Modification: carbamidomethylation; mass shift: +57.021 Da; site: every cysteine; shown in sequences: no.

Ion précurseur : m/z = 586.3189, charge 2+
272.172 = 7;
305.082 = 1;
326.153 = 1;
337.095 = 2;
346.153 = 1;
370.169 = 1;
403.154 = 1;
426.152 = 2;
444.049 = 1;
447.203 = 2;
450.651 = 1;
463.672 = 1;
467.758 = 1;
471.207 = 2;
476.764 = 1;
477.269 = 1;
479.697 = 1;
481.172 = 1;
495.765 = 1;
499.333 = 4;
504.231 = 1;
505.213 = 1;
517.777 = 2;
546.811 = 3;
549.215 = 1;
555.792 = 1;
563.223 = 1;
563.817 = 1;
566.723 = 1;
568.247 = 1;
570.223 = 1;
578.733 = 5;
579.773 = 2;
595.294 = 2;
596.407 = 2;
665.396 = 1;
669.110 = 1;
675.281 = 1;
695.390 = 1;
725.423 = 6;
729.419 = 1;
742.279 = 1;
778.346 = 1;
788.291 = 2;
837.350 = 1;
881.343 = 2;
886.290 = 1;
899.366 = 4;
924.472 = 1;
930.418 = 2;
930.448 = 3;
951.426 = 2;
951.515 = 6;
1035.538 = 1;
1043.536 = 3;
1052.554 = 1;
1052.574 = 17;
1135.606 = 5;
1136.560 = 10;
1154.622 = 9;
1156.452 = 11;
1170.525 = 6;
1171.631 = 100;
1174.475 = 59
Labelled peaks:
447.203,y4
467.758,b8-NH3++
499.333,b4
517.777,b9-H2O++
725.423,b6
930.448,y8
951.515,b8
1035.538,b9-NH3
1043.536,y9
1052.574,b9
1171.631,precursor
Best match: KLTRPEPETT
Match probability: 0.85
Lower-ranked matches: something unlisted [0.15]
Modified residues: none; Explained intensity: 45%; Species: Caulobacter vibrioides; Specificity: one end was not made by the enzyme; Residues the ladder does not order: T3-R4, P5-E6, P7-E8

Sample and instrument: The specimen is from Caulobacter vibrioides NA1000. Sample details: strain: NA1000; medium: PYE. The peptides result from digestion with trypsin. The measurements were made on timsTOF Pro.